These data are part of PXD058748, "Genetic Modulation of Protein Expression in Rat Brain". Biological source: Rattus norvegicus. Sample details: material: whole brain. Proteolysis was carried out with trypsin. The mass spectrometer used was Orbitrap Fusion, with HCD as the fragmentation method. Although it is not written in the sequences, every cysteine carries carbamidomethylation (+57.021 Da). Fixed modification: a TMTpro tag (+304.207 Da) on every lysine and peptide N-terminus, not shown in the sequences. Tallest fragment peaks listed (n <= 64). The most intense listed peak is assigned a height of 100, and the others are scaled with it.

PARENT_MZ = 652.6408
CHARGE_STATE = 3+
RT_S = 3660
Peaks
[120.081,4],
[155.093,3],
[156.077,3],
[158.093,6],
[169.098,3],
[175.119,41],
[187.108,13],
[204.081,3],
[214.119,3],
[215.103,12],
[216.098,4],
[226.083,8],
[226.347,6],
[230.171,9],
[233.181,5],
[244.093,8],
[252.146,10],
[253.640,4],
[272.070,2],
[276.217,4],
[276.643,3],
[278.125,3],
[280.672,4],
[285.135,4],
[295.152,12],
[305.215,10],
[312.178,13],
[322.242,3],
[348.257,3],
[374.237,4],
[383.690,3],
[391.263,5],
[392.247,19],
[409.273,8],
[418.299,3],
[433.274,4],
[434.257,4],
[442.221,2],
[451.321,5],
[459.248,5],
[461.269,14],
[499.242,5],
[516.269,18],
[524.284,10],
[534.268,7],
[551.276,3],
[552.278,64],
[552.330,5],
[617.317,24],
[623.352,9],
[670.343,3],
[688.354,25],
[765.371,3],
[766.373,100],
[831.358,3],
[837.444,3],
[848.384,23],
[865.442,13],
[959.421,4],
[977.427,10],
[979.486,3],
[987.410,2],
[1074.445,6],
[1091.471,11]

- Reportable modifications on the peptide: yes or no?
  Negative.

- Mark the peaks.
  F immonium = 120.08, y1-17 = 158.09, y1 = 175.12, internal VD-28 = 187.11, internal VN = 214.12, internal VD = 215.10, internal NE-28 = 216.10, internal NE-18 = 226.08, internal NE = 244.09, internal FH = 285.14, y2-17 = 295.15, cleaved tag = 305.22, y2 = 312.18, b1 = 392.25, y3-17 = 442.22, y3 = 459.25, y4-17 = 499.24, y4 = 516.27, a2 = 524.28, b2-18 = 534.27, b2 = 552.28, y5 = 617.32, a3 = 623.35, y6-18 = 670.34, y6 = 688.35, b4 = 766.37, y7-17 = 831.36, a5 = 837.44, y7 = 848.38, b5 = 865.44, y8-18 = 959.42, y8 = 977.43, b6 = 979.49, y9-17 = 1074.45, y9 = 1091.47

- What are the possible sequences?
  SCVDVNECATGFHR
Match confidence: 99%

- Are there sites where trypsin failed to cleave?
  No.

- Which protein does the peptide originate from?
  Nidogen-2 (Nid2, B5DFC9), residues 814 to 827.